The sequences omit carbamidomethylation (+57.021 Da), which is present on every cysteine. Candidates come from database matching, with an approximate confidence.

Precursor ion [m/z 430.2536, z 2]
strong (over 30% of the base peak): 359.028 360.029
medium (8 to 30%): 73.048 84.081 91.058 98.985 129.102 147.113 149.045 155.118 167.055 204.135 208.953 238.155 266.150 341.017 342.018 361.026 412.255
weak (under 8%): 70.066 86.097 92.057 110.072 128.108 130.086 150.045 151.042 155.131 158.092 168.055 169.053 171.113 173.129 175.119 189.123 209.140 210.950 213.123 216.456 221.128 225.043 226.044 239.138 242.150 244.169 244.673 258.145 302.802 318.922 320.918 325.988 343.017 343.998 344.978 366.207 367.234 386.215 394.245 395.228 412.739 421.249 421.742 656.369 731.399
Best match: KLREEGK, fairly confident
Mods: none; Molecular formula: C36H66N12O12; Monoisotopic mass: 858.4923 Da; Matched intensity: 15%; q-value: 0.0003; Organism: Mus musculus
Peak identities:
* 84.081 = Imm-K-NH3
* 86.097 = Imm-L/I
* 129.102 = y1-H2O
* 130.086 = y1-NH3
* 147.113 = y1
* 204.135 = y2
* 366.207 = y6 2+
* 421.249 = precursor-H2O 2+
* 421.742 = precursor-NH3 2+
* 656.369 = b5
* 731.399 = y6

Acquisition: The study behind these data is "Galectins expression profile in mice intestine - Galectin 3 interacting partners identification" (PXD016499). Material from Mus musculus was analysed. Recorded for this sample: strain: C57BL/6; material: jejunum enterocytes. Protein digestion was performed with trypsin. Fragmentation method: HCD.